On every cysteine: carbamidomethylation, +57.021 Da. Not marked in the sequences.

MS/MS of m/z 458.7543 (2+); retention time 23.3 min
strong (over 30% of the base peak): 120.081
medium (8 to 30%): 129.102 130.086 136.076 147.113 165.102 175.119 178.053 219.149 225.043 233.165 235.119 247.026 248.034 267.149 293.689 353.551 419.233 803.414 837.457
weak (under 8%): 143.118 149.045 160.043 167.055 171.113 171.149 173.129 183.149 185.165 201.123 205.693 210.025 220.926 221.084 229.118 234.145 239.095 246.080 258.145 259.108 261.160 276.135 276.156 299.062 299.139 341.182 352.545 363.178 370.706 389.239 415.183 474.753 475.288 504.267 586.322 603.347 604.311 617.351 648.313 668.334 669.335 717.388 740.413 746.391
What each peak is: y1 = 147.113, y2 = 276.156, y3 = 389.239, y4 = 504.267, y5 = 617.351, y6 = 746.391, y7 = 803.414, b2 = 171.113, y1-H2O = 129.102, y1-NH3 = 130.086, y2-H2O = 258.145, a2 = 143.118
Proposed peptide: LGEIDLEK
Posterior probability: 99%
Chemical formula: C40H69N9O15
Theoretical neutral mass: 915.4913 Da
Share of listed intensity explained: 20%
Bond coverage: 7 of 7
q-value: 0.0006
Specificity: one end was not made by the enzyme

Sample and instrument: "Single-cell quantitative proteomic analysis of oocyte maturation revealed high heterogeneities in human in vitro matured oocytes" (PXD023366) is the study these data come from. The sample was prepared from Homo sapiens. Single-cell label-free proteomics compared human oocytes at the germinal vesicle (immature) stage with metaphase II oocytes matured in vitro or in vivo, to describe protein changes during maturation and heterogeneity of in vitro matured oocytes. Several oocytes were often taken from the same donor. Cleavage enzyme: trypsin. Recorded with HCD fragmentation (instrument: Q Exactive HF).